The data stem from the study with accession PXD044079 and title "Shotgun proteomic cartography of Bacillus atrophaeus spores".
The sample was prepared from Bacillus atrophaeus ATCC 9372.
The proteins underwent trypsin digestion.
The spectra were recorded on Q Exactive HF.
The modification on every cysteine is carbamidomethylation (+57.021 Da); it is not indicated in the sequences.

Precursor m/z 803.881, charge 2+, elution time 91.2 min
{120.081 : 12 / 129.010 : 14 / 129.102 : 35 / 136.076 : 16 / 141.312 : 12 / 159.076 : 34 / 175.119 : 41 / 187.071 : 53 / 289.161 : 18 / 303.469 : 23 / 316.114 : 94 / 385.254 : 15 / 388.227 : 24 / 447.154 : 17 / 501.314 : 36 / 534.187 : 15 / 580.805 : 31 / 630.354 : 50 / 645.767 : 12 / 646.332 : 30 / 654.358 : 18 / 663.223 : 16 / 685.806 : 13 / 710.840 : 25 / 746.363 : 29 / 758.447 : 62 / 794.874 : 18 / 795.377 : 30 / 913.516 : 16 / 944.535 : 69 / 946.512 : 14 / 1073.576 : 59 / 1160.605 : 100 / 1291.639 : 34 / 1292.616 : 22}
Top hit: DAEMSEWKELVNR
How sure: 0.99
PTMs: none
Matched intensity: 80%
Cleavages seen: 12 of 12
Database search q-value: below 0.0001
Observed mass: 1605.747 Da
Order not shown by the fragments: none
What each peak is:
{120.081 : 12 ? / 129.010 : 14 ? / 129.102 : 35 ? / 136.076 : 16 ? / 141.312 : 12 ? / 159.076 : 34 a2 / 175.119 : 41 y1 / 187.071 : 53 b2 / 289.161 : 18 y2 / 303.469 : 23 ? / 316.114 : 94 b3 / 385.254 : 15 ? / 388.227 : 24 y3 / 447.154 : 17 b4 / 501.314 : 36 y4 / 534.187 : 15 b5 / 580.805 : 31 y9++ / 630.354 : 50 y5 / 645.767 : 12 ? / 646.332 : 30 y10++ / 654.358 : 18 ? / 663.223 : 16 b6 / 685.806 : 13 ? / 710.840 : 25 y11++ / 746.363 : 29 y12++ / 758.447 : 62 y6 / 794.874 : 18 prec-H2O++ / 795.377 : 30 prec-H2O++ M+1 / 913.516 : 16 ? / 944.535 : 69 y7 / 946.512 : 14 ? / 1073.576 : 59 y8 / 1160.605 : 100 y9 / 1291.639 : 34 y10 / 1292.616 : 22 ?}